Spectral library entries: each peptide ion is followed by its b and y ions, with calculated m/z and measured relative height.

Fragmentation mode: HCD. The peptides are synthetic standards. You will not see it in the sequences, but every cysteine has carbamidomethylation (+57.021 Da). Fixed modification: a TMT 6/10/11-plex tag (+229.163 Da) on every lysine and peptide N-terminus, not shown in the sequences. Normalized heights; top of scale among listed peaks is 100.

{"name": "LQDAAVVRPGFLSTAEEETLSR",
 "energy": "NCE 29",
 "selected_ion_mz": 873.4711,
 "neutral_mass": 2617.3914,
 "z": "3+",
 "mz_array": [175.119,262.151,343.254,471.313,476.283,541.830,586.340,605.325,657.377,692.401,728.414,734.368,748.943,768.881,792.459,827.482,842.983,878.501,926.551,934.448,943.023,946.000,981.518,1007.544,1017.037,1035.495,1072.065,1074.550,1138.579,1179.131,1222.647,1235.611,1536.754],
 "intensity_array": [40,7,51,14,35,59,83,21,16,6,31,16,9,7,9,37,15,17,19,6,34,7,11,29,100,12,40,13,45,9,30,14,54],
 "ion": ["y_1","y_2","b_1","b_2","y_4","b_8 2+","b_3","y_5","b_4","b_11 2+","b_5","y_6","b_12 2+","y_14 2+","b_13 2+","b_6","b_14 2+","b_15 2+","b_7","y_8","b_16 2+","y_17 2+","y_18 2+","b_17 2+","y_19 2+","y_9","b_18 2+","y_20 2+","y_21 2+","b_20 2+","b_21 2+","y_11","y_14"]}

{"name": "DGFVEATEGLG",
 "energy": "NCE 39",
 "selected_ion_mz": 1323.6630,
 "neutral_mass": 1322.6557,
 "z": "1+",
 "mz_array": [345.197,402.219,549.287,648.355,777.398,848.435,949.483,1078.525,1135.547],
 "intensity_array": [71,40,100,41,59,18,7,4,4],
 "ion": ["b_1","b_2","b_3","b_4","b_5","b_6","b_7","b_8","b_9"]}

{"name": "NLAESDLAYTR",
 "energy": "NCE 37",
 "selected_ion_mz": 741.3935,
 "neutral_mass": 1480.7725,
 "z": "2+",
 "mz_array": [175.119,344.213,457.297,528.334,623.351,657.377,744.409,825.410,859.436,954.453,972.520,1025.490,1043.557,1138.574,1307.668],
 "intensity_array": [100,24,17,18,72,15,9,30,79,12,25,26,30,20,30],
 "ion": ["y_1","b_1","b_2","b_3","y_5","b_4","b_5","y_7","b_6","y_8","b_7","y_9","b_8","y_10","b_10"]}

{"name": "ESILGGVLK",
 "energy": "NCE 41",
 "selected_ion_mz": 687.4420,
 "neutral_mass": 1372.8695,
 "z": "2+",
 "mz_array": [359.213,376.276,446.245,489.360,559.329,588.428,645.450,672.413,702.471,729.434,786.456,815.555,885.524,928.639,998.608,1015.671],
 "intensity_array": [60,90,100,51,82,19,22,53,76,25,63,53,42,9,25,28],
 "ion": ["b_1","y_1","b_2","y_2","b_3","y_3","y_4","b_4","y_5","b_5","b_6","y_6","b_7","y_7","b_8","y_8"]}

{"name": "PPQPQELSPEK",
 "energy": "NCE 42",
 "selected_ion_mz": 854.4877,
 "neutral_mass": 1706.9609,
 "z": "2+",
 "mz_array": [327.223,376.276,424.276,505.318,552.334,602.371,689.403,777.446,802.487,906.488,931.530,1019.572,1059.588,1106.604,1156.641,1381.752],
 "intensity_array": [19,80,6,8,64,100,43,10,14,19,7,7,1,5,20,3],
 "ion": ["b_1","y_1","b_2","y_2","b_3","y_3","y_4","b_5","y_5","b_6","y_6","b_7","y_7","b_8","y_8","y_10"]}

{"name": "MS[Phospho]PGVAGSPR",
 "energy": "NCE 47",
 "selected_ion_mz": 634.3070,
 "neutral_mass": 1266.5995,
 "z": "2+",
 "mz_array": [175.119,272.172,359.204,361.211,416.225,487.262,528.209,643.352,682.283,740.405],
 "intensity_array": [93,84,15,86,24,31,9,11,14,100],
 "ion": ["y_1","y_2","y_3","b_1","y_4","y_5","b_2","y_7","b_4","y_8"]}

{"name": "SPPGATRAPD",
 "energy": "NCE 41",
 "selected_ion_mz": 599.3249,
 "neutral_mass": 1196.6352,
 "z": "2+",
 "mz_array": [231.098,302.135,317.202,392.701,441.227,448.761,559.283,568.329,639.366,687.342,740.414,784.395,881.448],
 "intensity_array": [42,13,75,17,25,48,9,19,29,26,18,55,100],
 "ion": ["y_2","y_3","b_1","y_8 2+","y_9 2+","b_7 2+","y_5","b_4","b_5","y_7","b_6","y_8","y_9"]}

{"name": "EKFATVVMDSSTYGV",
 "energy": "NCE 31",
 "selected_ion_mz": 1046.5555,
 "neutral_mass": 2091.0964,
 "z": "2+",
 "mz_array": [338.171,359.213,439.219,617.384,682.904,716.471,740.418,783.934,827.450,863.539,877.974,934.576,959.505,988.016,1035.624,1134.692,1233.761,1364.801,1479.828,1566.860,1653.892],
 "intensity_array": [10,2,3,61,24,3,100,53,34,4,26,9,11,21,10,17,19,8,11,3,3],
 "ion": ["y_3","b_1","y_4","b_7 2+","b_8 2+","b_2","b_9 2+","b_10 2+","b_11 2+","b_3","b_12 2+","b_4","b_13 2+","b_14 2+","b_5","b_6","b_7","b_8","b_9","b_10","b_11"]}

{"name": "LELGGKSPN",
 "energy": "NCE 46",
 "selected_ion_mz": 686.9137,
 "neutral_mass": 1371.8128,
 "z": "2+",
 "mz_array": [133.061,230.114,317.146,343.254,472.297,528.845,572.361,585.381,642.402,674.403,699.424,731.425,788.446,901.530,1030.573],
 "intensity_array": [6,15,4,45,100,6,2,30,23,6,21,6,12,9,4],
 "ion": ["y_1","y_2","y_3","b_1","b_2","b_6 2+","b_7 2+","b_3","b_4","y_4","b_5","y_5","y_6","y_7","y_8"]}

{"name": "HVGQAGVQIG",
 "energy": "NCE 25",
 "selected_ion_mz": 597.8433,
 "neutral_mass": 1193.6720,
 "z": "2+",
 "mz_array": [189.123,317.182,361.711,367.229,390.222,439.756,466.298,503.785,560.327,651.378,722.415,779.436,878.505,1006.563],
 "intensity_array": [4,6,3,1,16,23,2,100,23,3,4,4,17,7],
 "ion": ["y_2","y_3","b_5 2+","b_1","b_6 2+","b_7 2+","b_2","b_8 2+","b_9 2+","b_4","b_5","b_6","b_7","b_8"]}

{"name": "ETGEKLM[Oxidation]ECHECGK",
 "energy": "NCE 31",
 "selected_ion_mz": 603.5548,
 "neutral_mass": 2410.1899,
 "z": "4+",
 "mz_array": [297.168,359.213,361.689,376.276,430.218,433.297,460.260,502.295,510.234,558.837,563.950,574.755,589.298,593.328,606.964,632.355,646.325,651.320,660.307,685.002,696.876,722.370,776.891,845.421,859.429,1148.503],
 "intensity_array": [5,3,7,6,24,46,1,11,54,15,30,2,9,100,63,12,4,9,20,5,62,60,34,16,6,2],
 "ion": ["y_3 2+","b_1","y_4 2+","y_1","y_5 2+","y_2","b_2","b_5 2+","y_6 2+","b_6 2+","b_10 3+","y_7 2+","y_10 3+","y_3","b_11 3+","b_7 2+","b_4","y_12 3+","b_12 3+","y_13 3+","b_8 2+","y_4","b_9 2+","b_10 2+","y_5","y_7"]}